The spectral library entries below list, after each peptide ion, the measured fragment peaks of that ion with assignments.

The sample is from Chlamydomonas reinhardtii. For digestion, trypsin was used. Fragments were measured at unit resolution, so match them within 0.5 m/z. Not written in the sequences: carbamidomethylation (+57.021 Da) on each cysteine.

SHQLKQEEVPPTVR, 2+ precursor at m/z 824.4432
* moz 353.27; abundance 9; ann b(3)+
* moz 466.24; abundance 10; ann b(4)+
* moz 569.38; abundance 75; ann y(5)+
* moz 570.37; abundance 24; ann y(5)+ iso1
* moz 658.35; abundance 7
* moz 668.50; abundance 11; ann y(6)+
* moz 669.50; abundance 7
* moz 684.44; abundance 9
* moz 703.37; abundance 9
* moz 704.21; abundance 21
* moz 705.15; abundance 8
* moz 712.63; abundance 16; ann y(12)++
* moz 729.85; abundance 8
* moz 738.38; abundance 13
* moz 739.41; abundance 10
* moz 755.47; abundance 14
* moz 756.73; abundance 10
* moz 773.67; abundance 7
* moz 777.65; abundance 10
* moz 778.80; abundance 35
* moz 779.59; abundance 14
* moz 782.31; abundance 16
* moz 783.10; abundance 13
* moz 785.65; abundance 8
* moz 792.82; abundance 10
* moz 793.77; abundance 10
* moz 794.80; abundance 11
* moz 797.51; abundance 15; ann y(7)+
* moz 798.60; abundance 19
* moz 799.80; abundance 10
* moz 801.39; abundance 25
* moz 802.52; abundance 100
* moz 803.49; abundance 32
* moz 806.14; abundance 20
* moz 807.25; abundance 28
* moz 808.91; abundance 59
* moz 810.04; abundance 30
* moz 812.63; abundance 18
* moz 813.52; abundance 10
* moz 814.24; abundance 10
* moz 815.65; abundance 47; ann prec-H2O++
* moz 816.50; abundance 24
* moz 895.47; abundance 30
* moz 908.38; abundance 11
* moz 909.44; abundance 18; ann y(8)-NH3+
* moz 910.42; abundance 24
* moz 911.37; abundance 25
* moz 926.55; abundance 13; ann y(8)+
* moz 927.59; abundance 9; ann y(8)+ iso1
* moz 935.84; abundance 9
* moz 966.54; abundance 12
* moz 980.59; abundance 8; ann b(8)+
* moz 1037.60; abundance 16; ann y(9)-NH3+
* moz 1054.62; abundance 18; ann y(9)+
* moz 1055.62; abundance 12; ann y(9)+ iso1
* moz 1079.62; abundance 55; ann b(9)+
* moz 1080.61; abundance 30; ann b(9)+ iso1
* moz 1081.62; abundance 11
* moz 1108.65; abundance 8
* moz 1182.74; abundance 15; ann y(10)+
* moz 1183.73; abundance 9; ann y(10)+ iso1
* moz 1295.85; abundance 10; ann y(11)+
* moz 1296.81; abundance 10; ann y(11)+ iso1
* moz 1473.79; abundance 9; ann b(13)+
Confidence in the match: 0.99